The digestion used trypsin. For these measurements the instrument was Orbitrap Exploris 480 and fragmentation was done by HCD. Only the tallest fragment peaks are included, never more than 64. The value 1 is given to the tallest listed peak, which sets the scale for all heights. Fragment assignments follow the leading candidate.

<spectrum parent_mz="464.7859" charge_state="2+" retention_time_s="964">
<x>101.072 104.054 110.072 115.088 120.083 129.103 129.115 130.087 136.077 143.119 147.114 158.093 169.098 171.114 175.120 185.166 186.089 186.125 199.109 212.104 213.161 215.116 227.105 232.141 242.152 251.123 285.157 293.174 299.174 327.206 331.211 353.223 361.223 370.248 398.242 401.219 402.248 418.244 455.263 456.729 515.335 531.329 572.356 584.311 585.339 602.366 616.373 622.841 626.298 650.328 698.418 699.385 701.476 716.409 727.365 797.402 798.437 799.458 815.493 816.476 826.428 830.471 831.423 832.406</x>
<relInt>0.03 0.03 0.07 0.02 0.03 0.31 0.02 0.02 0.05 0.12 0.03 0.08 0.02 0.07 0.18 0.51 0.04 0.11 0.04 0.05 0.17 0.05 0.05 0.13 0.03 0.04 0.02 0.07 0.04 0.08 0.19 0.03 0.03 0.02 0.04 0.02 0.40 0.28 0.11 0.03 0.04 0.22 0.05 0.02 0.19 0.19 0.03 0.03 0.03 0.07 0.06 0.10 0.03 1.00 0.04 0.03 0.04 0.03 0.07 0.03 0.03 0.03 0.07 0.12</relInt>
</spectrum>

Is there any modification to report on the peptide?
Nope.

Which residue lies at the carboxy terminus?
R (arginine).

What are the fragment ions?
  175.120 y1+
  361.223 y3+
  418.244 y4+
  531.329 y5+
  602.366 y6+
  716.409 y7+
  213.161 b2+
  327.206 b3+
  398.242 b4+
  158.093 y1-NH3+
  401.219 y4-NH3+
  585.339 y6-NH3+
  293.174 y6-NH3++
  699.385 y7-NH3+
  185.166 a2+
  370.248 a4+
  143.119 int LG-CO
  171.114 int LG
  186.089 int NA
  242.152 int ALG
  285.157 int VNA
  299.174 int NAL
  129.115 immonium R

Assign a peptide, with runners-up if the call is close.
* LVNALGSVR	99%
Another precursor seems to contribute: GKPEYVHTLNGSGLAVGR (4+, m/z 464.50): b2+ 186.125, y2+ 232.141, y3+ 331.211, y4+ 402.248, y5+ 515.335, y6+ 572.356